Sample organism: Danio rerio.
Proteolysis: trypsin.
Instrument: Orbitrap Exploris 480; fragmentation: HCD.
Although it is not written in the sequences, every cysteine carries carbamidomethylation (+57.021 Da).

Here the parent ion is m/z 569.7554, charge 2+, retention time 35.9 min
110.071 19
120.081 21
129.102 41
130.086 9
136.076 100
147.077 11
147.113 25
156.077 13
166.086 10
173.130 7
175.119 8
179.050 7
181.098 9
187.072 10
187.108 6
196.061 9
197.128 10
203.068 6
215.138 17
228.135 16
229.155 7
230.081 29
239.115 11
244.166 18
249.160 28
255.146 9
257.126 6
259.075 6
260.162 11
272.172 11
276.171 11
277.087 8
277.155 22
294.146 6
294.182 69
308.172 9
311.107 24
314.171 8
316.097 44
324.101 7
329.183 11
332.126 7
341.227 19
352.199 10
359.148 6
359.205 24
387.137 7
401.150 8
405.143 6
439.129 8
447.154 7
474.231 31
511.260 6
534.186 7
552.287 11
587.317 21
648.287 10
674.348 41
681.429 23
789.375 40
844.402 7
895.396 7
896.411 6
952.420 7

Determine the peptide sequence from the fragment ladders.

The neutral mass calculated from the precursor m/z 569.7554 and charge 2+ is 1137.496 Da.

In the y series, reading runs from the C-terminus and begins at water plus a proton (19.018):
y1 175.119: +156.101 = R
y2 272.172: +97.053 = P
y3 359.205: +87.033 = S
y4 474.231: +115.026 = D
y5 587.317: +113.086 = L/I
y6 674.348: +87.031 = S
y7 789.375: +115.027 = D
Gap between the last y ion and the whole peptide (MH+): 349.13 = maybe W + Y; order not shown

Partial sequence: [349.13]DSLDSPR. L = Leu or Ile.

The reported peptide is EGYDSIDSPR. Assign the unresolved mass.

349.13: EGY, 349.127 by calculation
Its calculated mass is 1137.494 Da, and the precursor gives 1137.496.

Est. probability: 99%
Peak assignments:
175.119: y1
272.172: y2
359.205: y3
474.231: y4
587.317: y5
674.348: y6
789.375: y7
187.072: b2
255.146: y2-NH3
332.126: b3-H2O
447.154: b4-H2O
534.186: b5-H2O
136.076: imm Y